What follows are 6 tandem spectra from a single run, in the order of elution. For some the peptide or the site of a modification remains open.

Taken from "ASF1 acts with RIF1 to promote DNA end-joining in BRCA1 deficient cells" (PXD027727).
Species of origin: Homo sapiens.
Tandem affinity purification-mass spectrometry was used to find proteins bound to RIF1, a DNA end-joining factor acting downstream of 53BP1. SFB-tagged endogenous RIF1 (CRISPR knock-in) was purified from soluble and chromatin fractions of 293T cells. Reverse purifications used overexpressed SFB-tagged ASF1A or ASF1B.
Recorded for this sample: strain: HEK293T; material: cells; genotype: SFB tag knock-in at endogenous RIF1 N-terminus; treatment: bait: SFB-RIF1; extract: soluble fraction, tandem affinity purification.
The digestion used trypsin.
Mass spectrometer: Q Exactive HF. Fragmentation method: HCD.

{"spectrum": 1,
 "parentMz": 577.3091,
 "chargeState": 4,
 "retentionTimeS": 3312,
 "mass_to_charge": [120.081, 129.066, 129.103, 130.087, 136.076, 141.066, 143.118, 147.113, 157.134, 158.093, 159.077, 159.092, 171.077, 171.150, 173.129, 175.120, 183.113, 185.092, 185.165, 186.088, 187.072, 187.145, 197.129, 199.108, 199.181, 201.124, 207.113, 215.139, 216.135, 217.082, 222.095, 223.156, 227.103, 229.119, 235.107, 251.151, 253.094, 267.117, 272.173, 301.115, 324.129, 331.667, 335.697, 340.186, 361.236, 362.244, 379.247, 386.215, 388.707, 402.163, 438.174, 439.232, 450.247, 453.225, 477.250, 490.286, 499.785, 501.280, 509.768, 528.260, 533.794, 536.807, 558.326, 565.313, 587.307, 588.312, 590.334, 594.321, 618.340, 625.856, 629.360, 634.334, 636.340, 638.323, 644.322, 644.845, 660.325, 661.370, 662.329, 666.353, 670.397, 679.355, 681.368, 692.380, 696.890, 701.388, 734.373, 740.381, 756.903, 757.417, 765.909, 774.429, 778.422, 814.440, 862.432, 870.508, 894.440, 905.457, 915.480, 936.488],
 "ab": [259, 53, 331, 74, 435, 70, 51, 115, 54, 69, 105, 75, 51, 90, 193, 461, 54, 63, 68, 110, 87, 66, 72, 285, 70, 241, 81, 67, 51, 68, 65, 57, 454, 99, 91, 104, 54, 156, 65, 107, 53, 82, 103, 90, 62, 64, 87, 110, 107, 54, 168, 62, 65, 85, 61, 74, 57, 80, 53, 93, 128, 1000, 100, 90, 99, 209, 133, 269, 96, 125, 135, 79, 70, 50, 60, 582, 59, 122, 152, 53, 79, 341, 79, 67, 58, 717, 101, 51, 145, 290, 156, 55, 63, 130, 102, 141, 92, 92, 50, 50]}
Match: KIHN[+0.9840]ANPELTDGQIQAMLRR
Confidence in the match: 0.85
Other candidates: KIHNAN[+0.9840]PELTDGQIQAMLRR [0.10]
Same sequence; the site is what is uncertain.
Peak annotations, taking the likeliest candidate: [(158.093, "y1-NH3"), (159.077, "internal N[+0.9840]A-CO"), (175.120, "y1"), (186.088, "internal AN"), (187.072, "internal N[+0.9840]A"), (187.145, "internal LT-CO"), (197.129, "internal LT-H2O"), (199.108, "internal PE-CO"), (215.139, "internal LT"), (216.135, "y5+++"), (217.082, "internal TD"), (223.156, "internal IH-CO"), (227.103, "internal PE"), (251.151, "internal IH"), (253.094, "internal HN[+0.9840]"), (301.115, "internal N[+0.9840]AN"), (324.129, "internal HN[+0.9840]A"), (331.667, "b6-NH3++"), (340.186, "internal PEL"), (361.236, "b3-H2O"), (379.247, "b3"), (388.707, "b7++"), (402.163, "internal TDGQ"), (438.174, "internal HN[+0.9840]AN"), (453.225, "b8++"), (477.250, "b4-NH3"), (499.785, "y8-NH3++"), (509.768, "b9++"), (536.807, "y9++"), (565.313, "b5"), (594.321, "y10++"), (629.360, "y5-NH3"), (644.845, "y11++"), (662.329, "b6-NH3"), (679.355, "b6"), (692.380, "y12-H2O++"), (701.388, "y12++"), (756.903, "y13-H2O++"), (757.417, "y6-NH3"), (765.909, "y13++"), (814.440, "y14++"), (870.508, "y7-NH3"), (905.457, "b8")]

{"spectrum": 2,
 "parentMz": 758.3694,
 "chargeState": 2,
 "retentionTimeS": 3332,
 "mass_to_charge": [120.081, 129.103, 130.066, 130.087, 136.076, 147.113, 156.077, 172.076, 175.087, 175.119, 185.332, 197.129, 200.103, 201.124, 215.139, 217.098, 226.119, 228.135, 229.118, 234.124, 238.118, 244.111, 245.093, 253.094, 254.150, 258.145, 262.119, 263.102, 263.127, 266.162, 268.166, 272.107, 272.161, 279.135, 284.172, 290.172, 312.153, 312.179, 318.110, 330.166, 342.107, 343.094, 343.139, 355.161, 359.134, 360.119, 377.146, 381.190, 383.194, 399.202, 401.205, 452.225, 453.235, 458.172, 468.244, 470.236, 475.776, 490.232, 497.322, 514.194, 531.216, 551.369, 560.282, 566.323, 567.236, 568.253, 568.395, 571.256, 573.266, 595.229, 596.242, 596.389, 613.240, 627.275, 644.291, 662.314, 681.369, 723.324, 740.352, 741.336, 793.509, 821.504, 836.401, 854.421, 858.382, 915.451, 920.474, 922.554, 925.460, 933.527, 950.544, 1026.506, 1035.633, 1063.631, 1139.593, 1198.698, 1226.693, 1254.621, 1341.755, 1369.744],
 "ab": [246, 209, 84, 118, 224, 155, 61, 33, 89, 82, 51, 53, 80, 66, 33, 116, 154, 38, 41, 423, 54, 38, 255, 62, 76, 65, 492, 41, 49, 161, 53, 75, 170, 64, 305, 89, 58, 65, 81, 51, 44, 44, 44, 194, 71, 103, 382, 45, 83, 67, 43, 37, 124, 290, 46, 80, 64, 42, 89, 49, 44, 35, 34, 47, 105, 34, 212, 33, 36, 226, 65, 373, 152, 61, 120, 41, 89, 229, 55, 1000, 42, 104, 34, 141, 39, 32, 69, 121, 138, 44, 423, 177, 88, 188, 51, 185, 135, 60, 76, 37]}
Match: NFDLTAIPC[+71.0371]AN[+0.9840]HK
Confidence in the match: 0.90
Peak annotations: [(120.081, "immonium F"), (129.103, "y1-H2O"), (130.087, "y1-NH3"), (147.113, "y1"), (234.124, "a2"), (244.111, "b2-H2O"), (245.093, "b2-NH3"), (262.119, "b2"), (266.162, "y2-H2O"), (284.172, "y2"), (312.153, "internal DLT-H2O"), (330.166, "internal DLT"), (359.134, "b3-H2O"), (360.119, "b3-NH3"), (377.146, "b3"), (381.190, "y3-H2O"), (399.202, "y3"), (401.205, "internal DLTA"), (452.225, "y4-H2O"), (458.172, "internal PC[+71.0371]AN[+0.9840]"), (470.236, "y4"), (490.232, "b4"), (573.266, "b5-H2O"), (595.229, "internal PC[+71.0371]AN[+0.9840]H"), (662.314, "b6"), (741.336, "y6"), (854.421, "y7"), (925.460, "y8"), (1026.506, "y9"), (1139.593, "y10"), (1254.621, "y11")]

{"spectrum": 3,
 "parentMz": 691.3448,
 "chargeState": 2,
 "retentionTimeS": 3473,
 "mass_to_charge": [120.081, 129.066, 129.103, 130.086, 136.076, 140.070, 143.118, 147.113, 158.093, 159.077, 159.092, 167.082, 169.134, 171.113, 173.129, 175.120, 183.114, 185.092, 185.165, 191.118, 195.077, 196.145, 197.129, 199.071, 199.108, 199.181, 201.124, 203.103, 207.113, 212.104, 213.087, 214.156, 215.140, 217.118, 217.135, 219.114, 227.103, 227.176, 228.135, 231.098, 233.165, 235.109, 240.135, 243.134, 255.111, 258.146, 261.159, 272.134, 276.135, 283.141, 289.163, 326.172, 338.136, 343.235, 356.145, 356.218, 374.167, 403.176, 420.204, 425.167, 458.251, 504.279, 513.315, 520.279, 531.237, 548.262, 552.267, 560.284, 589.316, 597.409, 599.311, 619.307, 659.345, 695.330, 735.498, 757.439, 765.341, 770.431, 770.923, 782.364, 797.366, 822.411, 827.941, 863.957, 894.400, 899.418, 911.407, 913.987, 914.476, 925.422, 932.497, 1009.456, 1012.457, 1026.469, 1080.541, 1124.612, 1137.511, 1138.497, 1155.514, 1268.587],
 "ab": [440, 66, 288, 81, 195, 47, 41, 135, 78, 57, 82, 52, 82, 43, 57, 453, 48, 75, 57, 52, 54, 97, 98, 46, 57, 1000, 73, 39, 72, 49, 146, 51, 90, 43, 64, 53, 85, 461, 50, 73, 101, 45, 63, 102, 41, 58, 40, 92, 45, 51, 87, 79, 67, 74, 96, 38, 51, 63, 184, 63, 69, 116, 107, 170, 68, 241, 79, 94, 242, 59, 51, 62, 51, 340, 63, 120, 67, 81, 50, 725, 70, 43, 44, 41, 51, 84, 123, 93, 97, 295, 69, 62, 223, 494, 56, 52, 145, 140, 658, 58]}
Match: LLETE[+14.0157]SFQMNR
Confidence in the match: 0.80
Other candidates: LLE[+14.0157]TESFQMNR [0.10]
Same sequence; the site is what is uncertain.
Peak annotations, taking the likeliest candidate: [(120.081, "immonium F"), (158.093, "y1-NH3"), (175.120, "y1"), (199.181, "a2"), (203.103, "internal ET-CO"), (207.113, "internal SF-CO"), (213.087, "internal ET-H2O"), (215.140, "internal LE-CO"), (227.176, "b2"), (231.098, "internal ET"), (235.109, "internal SF"), (243.134, "internal LE"), (272.134, "y2-NH3"), (276.135, "internal FQ"), (289.163, "y2"), (356.218, "b3"), (403.176, "y3-NH3"), (420.204, "y3"), (531.237, "y4-NH3"), (548.262, "y4"), (695.330, "y5"), (765.341, "y6-NH3"), (782.364, "y6"), (925.422, "y7"), (1026.469, "y8"), (1137.511, "y9-H2O"), (1155.514, "y9"), (1268.587, "y10")]

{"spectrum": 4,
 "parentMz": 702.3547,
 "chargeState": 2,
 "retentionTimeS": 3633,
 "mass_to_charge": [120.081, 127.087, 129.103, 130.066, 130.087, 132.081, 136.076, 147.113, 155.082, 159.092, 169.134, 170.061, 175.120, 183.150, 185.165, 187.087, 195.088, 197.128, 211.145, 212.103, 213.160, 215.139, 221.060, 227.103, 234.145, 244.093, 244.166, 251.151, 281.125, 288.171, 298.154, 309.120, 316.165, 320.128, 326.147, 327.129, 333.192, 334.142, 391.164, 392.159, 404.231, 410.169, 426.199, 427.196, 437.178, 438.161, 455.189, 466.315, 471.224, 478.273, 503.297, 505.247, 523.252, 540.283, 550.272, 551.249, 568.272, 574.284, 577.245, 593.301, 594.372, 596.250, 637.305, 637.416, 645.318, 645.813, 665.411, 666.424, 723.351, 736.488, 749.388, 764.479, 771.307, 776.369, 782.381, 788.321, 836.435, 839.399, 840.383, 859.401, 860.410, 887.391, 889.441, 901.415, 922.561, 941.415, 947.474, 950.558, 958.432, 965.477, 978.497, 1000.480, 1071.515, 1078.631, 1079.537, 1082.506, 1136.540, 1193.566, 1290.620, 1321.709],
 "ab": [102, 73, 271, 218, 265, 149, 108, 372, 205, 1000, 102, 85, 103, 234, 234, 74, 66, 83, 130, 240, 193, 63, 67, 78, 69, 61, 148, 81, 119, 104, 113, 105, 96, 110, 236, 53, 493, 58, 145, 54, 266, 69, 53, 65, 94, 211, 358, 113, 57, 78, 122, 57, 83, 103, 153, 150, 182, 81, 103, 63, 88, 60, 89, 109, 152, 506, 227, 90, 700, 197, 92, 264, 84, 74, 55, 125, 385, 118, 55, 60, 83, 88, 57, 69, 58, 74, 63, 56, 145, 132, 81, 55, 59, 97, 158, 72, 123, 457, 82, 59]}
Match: LPGGNEIGM[+31.9898]VAWK
Confidence in the match: 0.85
Other candidates: another sequence or form [0.15]
Peak annotations: [(127.087, "internal PG-CO"), (129.103, "y1-H2O"), (130.087, "y1-NH3"), (147.113, "y1"), (155.082, "internal PG"), (159.092, "immonium W"), (183.150, "a2"), (211.145, "b2"), (212.103, "internal PGG"), (221.060, "internal GM[+31.9898]"), (244.093, "internal NE"), (316.165, "y2-NH3"), (320.128, "internal GM[+31.9898]V"), (326.147, "internal PGGN"), (333.192, "y2"), (334.142, "internal IGM[+31.9898]"), (391.164, "internal GM[+31.9898]VA"), (404.231, "y3"), (455.189, "internal PGGNE"), (503.297, "y4"), (540.283, "a6"), (551.249, "b6-NH3"), (568.272, "b6"), (637.305, "y12-NH3++"), (645.813, "y12++"), (723.351, "y6"), (836.435, "y7"), (901.415, "b9"), (947.474, "y8-H2O"), (965.477, "y8"), (1000.480, "b10"), (1071.515, "b11"), (1136.540, "y10"), (1193.566, "y11"), (1290.620, "y12")]

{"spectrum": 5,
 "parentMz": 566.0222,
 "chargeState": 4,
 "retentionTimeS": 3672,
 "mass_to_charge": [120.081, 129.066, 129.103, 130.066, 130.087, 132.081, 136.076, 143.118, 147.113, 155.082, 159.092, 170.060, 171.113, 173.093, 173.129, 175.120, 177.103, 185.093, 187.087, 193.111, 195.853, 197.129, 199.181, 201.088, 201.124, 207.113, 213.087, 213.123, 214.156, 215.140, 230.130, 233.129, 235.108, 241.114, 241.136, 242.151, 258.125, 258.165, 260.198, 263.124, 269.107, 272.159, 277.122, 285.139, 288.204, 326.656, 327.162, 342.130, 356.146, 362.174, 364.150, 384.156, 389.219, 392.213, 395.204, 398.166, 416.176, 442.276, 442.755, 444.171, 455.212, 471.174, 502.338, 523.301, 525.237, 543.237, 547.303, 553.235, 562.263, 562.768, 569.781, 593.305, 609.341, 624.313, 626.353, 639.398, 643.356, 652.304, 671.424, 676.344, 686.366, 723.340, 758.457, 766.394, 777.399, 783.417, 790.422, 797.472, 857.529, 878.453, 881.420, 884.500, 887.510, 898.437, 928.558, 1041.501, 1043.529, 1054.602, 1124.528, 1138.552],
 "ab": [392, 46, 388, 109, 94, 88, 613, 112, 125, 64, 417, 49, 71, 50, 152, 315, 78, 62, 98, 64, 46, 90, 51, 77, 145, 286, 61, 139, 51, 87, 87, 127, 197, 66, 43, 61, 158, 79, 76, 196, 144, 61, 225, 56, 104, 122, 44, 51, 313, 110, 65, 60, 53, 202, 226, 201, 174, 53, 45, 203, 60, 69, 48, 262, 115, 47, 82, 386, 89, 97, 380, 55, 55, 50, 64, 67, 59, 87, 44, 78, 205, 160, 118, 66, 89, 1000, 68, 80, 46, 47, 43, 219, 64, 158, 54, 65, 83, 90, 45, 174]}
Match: HMFHVAWVDPE[+14.0157]DPYKGYR
Confidence in the match: 0.90
Peak annotations: [(120.081, "immonium F"), (136.076, "immonium Y"), (143.118, "internal VA-CO"), (159.092, "immonium W"), (171.113, "internal VA"), (175.120, "y1"), (185.093, "internal DP-CO"), (213.087, "internal DP"), (230.130, "internal AW-CO"), (241.114, "a2"), (258.125, "internal AW"), (269.107, "b2"), (277.122, "b4++"), (326.656, "b5++"), (356.146, "internal DPE[+14.0157]"), (362.174, "b6++"), (389.219, "internal PYK"), (392.213, "y6++"), (395.204, "y3"), (398.166, "b3-H2O"), (416.176, "b3"), (455.212, "b7++"), (471.174, "internal DPE[+14.0157]D"), (523.301, "y4"), (525.237, "a4"), (553.235, "b4"), (562.263, "b9++"), (562.768, "b9++ 13C"), (569.781, "y9++"), (624.313, "a5"), (652.304, "b5"), (686.366, "y5"), (723.340, "b6"), (766.394, "y6-NH3"), (783.417, "y6"), (881.420, "y7-NH3"), (898.437, "y7"), (1041.501, "y8"), (1138.552, "y9")]

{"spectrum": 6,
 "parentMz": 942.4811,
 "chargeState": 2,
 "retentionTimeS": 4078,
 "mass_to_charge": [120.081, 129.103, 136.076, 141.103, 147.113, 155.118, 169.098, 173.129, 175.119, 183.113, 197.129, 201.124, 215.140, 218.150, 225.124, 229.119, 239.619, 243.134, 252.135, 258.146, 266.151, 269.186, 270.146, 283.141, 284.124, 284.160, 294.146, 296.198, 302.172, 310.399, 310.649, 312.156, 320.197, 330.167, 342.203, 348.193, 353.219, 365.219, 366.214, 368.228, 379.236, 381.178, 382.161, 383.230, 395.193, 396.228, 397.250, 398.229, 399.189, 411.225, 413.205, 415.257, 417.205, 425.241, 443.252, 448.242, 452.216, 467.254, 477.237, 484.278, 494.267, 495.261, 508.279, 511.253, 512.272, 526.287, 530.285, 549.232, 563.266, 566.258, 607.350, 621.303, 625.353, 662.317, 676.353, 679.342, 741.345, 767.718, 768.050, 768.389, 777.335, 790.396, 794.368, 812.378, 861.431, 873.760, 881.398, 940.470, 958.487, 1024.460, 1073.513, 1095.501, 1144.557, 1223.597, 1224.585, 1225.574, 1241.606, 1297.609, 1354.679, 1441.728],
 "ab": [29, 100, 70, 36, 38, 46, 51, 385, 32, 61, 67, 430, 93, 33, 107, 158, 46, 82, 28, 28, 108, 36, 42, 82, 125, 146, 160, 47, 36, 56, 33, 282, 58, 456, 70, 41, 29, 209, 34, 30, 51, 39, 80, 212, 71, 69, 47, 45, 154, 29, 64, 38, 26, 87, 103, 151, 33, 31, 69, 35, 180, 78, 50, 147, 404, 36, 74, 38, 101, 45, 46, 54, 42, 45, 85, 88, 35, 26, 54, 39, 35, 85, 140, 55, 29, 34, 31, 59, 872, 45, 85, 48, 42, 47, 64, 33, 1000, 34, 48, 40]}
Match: TVELSIPADPANLDSE[+14.0157]AK
Confidence in the match: 0.85
Other candidates: another sequence or form [0.15]
Peak annotations: [(129.103, "y1-H2O"), (141.103, "internal PA-CO"), (147.113, "y1"), (169.098, "internal PA"), (173.129, "a2"), (183.113, "b2-H2O"), (201.124, "b2"), (215.140, "internal EL-CO"), (218.150, "y2"), (225.124, "internal EL-H2O"), (229.119, "internal VE"), (243.134, "internal EL"), (283.141, "internal PAN"), (284.124, "internal PAD"), (302.172, "a3"), (312.156, "b3-H2O"), (330.167, "b3"), (342.203, "internal VEL"), (381.178, "internal PADP"), (396.228, "internal PANL"), (415.257, "a4"), (425.241, "b4-H2O"), (443.252, "b4"), (448.242, "y4"), (452.216, "internal PADPA"), (511.253, "internal PANLD"), (512.272, "b5-H2O"), (530.285, "b5"), (563.266, "y5"), (566.258, "internal PADPAN"), (621.303, "y12++"), (625.353, "b6-H2O"), (676.353, "y6"), (790.396, "y7"), (861.431, "y8"), (940.470, "y9-H2O"), (958.487, "y9"), (1073.513, "y10"), (1144.557, "y11"), (1223.597, "y12-H2O"), (1224.585, "y12-NH3"), (1241.606, "y12"), (1354.679, "y13"), (1441.728, "y14")]